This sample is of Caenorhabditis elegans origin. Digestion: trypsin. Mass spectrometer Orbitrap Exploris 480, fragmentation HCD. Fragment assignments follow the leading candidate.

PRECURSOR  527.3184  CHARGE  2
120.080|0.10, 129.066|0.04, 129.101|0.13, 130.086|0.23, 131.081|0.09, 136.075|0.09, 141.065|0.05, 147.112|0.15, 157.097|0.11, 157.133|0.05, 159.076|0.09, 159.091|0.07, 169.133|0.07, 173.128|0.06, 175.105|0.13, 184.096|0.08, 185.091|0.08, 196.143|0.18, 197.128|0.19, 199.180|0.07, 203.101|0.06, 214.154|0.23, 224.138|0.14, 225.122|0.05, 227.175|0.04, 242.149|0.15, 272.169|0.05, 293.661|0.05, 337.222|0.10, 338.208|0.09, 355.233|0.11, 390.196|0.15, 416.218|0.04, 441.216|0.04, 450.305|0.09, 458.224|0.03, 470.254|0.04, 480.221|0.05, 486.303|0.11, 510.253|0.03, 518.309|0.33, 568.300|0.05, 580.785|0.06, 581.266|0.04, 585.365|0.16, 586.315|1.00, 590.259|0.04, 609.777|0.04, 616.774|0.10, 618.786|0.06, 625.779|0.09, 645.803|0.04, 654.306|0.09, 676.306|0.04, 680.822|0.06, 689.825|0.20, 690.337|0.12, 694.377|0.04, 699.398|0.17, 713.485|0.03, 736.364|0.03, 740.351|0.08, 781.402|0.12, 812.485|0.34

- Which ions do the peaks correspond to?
  y1-18 = 129.101; y1-17 = 130.086; y1 = 147.112; internal-VG = 157.097; internal-PV-28 = 169.133; internal-PV = 197.128; internal-LL-28 = 199.180; a2 = 214.154; b2-18 = 224.138; b2-17 = 225.122; internal-LL = 227.175; b2 = 242.149; y6^2 = 293.661; b3-18 = 337.222; b3-17 = 338.208; b3 = 355.233; y4 = 390.196; b4-18 = 450.305; prec-18^2 = 518.309; y6-18 = 568.300; y6 = 586.315; y7 = 699.398; y8 = 812.485

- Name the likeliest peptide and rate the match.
  1) QLLIPVGGEK, probability 99%